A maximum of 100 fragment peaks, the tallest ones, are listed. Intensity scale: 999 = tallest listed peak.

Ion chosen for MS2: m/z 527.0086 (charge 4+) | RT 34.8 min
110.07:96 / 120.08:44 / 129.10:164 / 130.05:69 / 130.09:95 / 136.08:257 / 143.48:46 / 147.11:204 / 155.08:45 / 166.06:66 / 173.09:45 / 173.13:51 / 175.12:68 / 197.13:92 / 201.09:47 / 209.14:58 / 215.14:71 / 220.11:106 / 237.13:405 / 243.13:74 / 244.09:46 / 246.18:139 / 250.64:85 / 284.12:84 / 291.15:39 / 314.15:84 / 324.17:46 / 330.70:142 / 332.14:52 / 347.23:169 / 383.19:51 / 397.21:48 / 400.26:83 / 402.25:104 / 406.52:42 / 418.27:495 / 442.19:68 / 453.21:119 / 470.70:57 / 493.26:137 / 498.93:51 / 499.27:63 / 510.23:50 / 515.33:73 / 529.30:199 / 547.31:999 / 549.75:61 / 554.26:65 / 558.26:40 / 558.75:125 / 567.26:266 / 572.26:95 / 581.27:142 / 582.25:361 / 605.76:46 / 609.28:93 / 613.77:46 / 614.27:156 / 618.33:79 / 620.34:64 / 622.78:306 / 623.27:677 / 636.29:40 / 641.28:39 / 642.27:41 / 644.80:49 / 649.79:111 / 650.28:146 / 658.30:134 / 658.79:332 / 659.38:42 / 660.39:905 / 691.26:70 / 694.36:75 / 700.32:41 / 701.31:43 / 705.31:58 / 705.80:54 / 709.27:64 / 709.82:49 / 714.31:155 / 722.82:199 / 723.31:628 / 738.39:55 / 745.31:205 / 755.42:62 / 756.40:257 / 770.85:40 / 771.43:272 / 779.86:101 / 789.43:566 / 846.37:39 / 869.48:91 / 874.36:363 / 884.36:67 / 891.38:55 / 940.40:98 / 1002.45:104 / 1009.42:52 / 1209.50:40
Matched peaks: y1 +K 147.11, y2 +V 246.18, y3 +T 347.23, y4 +A 418.27, y5 +E 547.31, y6 +I 660.39, y6++ 330.70, y7 +E 789.43, b2 +VH 237.13, b3 +S 324.17, b4 +E 453.21, b5 +E 582.25, b6 +Y 745.31, b7 +E 874.36, b8 +K 1002.45, b9++ +N 558.75, b10++ +Q 622.78, b11++ +A 658.30, b12++ +E 722.82, y1-H2O 129.10, y1-NH3 130.09, y4-H2O 400.26, y5-H2O 529.30, y7-H2O 771.43, b9-H2O++ 549.75, b10-H2O++ 613.77, b10-NH3++ 614.27, b11-NH3++ 649.79, b12-NH3++ 714.31, b13-NH3++ 770.85, a2 209.14, a5 554.26, int. AT-H2O 155.08, int. AT 173.09, int. AE 201.09, int. EI-CO 215.14, int. EI 243.13, imm H 110.07, imm Y 136.08
Top hit: VHSEEYEKNQAEIEATVK at M+1, 0.70; else VHSEEYEKNQ[+0.9840]AEIEATVK, 0.15

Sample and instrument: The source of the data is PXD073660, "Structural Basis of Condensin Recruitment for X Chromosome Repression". Material from Caenorhabditis elegans was analysed. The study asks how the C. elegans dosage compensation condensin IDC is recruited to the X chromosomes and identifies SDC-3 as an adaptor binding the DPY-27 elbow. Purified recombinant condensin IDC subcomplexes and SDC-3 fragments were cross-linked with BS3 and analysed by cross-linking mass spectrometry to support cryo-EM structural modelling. The sample: treatment: BS3 cross-linking; dose: 0.5 mM BS3; extract: in-gel trypsin digest of cross-linked bands. Cleavage enzyme: trypsin. MS instrument: Orbitrap Ascend.